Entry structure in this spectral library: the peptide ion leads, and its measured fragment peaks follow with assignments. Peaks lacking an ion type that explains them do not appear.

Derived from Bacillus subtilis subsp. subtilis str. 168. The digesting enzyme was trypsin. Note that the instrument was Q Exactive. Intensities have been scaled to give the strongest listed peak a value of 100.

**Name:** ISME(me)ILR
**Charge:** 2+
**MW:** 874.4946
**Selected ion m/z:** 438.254
n	mass/charge	intensity	Ion
1	104.05	62	Imm-M
2	173.13	25	a2
3	175.12	32	y1
4	201.12	27	b2
5	288.20	12	y2
6	401.29	18	y3
7	544.35	14	y4
8	675.39	49	y5
9	762.42	100	y6
END
ID confidence: 0.90

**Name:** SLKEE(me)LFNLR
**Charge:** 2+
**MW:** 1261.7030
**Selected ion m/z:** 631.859
n	mass/charge	intensity	Ion
1	120.08	60	Imm-F
2	173.13	79	a2
3	175.12	32	y1
4	201.12	19	b2
5	329.22	8	b3
6	458.26	13	b4
7	531.80	35	y8++
8	549.31	12	y4
9	662.40	25	y5
10	805.46	43	y6
11	861.48	51	b7
12	934.50	100	y7
13	1062.60	29	y8
14	1262.71	34	precursor
END
ID confidence: 0.90